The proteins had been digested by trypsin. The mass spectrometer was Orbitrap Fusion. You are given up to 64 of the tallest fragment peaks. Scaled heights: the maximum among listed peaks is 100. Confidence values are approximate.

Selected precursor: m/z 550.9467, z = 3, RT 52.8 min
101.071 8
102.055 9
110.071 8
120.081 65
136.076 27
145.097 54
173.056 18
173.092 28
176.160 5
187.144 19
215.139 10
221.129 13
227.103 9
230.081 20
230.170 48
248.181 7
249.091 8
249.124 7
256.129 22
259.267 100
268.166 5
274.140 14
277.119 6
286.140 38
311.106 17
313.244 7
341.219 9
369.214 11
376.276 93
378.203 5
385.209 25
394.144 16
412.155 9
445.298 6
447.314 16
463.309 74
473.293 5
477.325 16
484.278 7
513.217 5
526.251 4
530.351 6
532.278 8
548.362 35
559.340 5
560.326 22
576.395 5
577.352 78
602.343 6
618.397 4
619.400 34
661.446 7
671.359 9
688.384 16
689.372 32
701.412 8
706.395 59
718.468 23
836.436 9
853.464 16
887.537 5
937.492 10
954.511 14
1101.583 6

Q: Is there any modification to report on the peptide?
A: Yes. Present: oxidation on M6 and a TMT 6/10/11-plex tag on K12.

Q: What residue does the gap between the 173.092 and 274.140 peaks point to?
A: The gap equals 101.048 and corresponds to threonine (T), which has a residue mass of 101.048.

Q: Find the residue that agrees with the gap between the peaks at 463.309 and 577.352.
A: The two peaks differ by 114.043; this matches asparagine (N), residue mass 114.043.

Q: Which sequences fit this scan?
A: TATIYM(ox)TFENSK(tmt) [confident, 99%]

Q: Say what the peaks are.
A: 376.276 y1, 463.309 y2, 577.352 y3, 706.395 y4, 853.464 y5, 954.511 y6, 173.092 b2, 274.140 b3, 445.298 y2-H2O, 559.340 y3-H2O, 560.326 y3-NH3, 688.384 y4-H2O, 689.372 y4-NH3, 836.436 y5-NH3, 937.492 y6-NH3, 256.129 b3-H2O, 369.214 b4-H2O, 532.278 b5-H2O, 145.097 a2, 187.144 internal TI-CO, 215.139 internal TI, 221.129 internal TF-CO, 249.091 internal M(ox)T, 249.124 internal TF, 277.119 internal FE, 311.106 internal YM(ox), 378.203 internal TIY, 394.144 internal YM(ox)T-H2O, 412.155 internal YM(ox)T, 102.055 Imm-E, 120.081 Imm-F, 136.076 Imm-Y, 230.170 whole tag

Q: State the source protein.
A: Spore coat protein GerQ (gerQ, P39620), residues 110 to 121.

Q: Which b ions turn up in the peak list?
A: b2 and b3.

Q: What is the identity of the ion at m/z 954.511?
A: For m/z 954.511, the assignment is y6: the last 6 residues (TFENSK), charge 1+.

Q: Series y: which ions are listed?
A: y1, y2, y3, y4, y5 and y6.